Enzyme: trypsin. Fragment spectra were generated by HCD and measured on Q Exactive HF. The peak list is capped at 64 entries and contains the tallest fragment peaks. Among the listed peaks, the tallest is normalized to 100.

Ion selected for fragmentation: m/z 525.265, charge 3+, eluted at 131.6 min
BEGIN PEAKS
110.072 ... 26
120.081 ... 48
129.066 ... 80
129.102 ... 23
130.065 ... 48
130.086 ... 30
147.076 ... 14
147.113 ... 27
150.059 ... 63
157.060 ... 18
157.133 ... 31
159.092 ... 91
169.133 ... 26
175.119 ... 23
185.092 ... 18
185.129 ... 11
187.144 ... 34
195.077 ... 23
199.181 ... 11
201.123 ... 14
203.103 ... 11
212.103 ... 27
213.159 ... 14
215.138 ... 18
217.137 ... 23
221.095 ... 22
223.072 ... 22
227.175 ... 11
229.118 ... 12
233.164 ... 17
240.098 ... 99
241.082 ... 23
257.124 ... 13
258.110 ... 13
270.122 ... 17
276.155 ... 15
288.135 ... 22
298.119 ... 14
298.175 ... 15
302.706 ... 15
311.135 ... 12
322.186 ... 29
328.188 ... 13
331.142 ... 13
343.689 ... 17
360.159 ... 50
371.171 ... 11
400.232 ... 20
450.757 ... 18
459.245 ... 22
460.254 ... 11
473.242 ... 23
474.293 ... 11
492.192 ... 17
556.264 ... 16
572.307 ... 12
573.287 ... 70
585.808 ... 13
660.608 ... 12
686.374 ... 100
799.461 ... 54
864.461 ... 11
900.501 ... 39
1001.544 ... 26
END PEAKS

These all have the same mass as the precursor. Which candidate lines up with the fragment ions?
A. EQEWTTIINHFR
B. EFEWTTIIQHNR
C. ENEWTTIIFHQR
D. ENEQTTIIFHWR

A, namely EQEWTTIINHFR.

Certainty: almost certain
Fragment matches:
686.374 → y5
240.098 → b2-H2O
159.092 → imm(W)
573.287 → y4
799.461 → y6
120.081 → imm(F)
900.501 → y7
187.144 → int. TI-CO
322.186 → y2
1001.544 → y8
110.072 → imm(H)
241.082 → b2-NH3
175.119 → y1
459.245 → y3
288.135 → int. WT
400.232 → y6++
215.138 → int. TI
450.757 → y7++
185.092 → int. TT-H2O
343.689 → y5++
270.122 → int. WT-H2O
556.264 → y4-NH3
585.808 → y9-NH3++
258.110 → b2
199.181 → int. II-CO
227.175 → int. II
203.103 → int. TT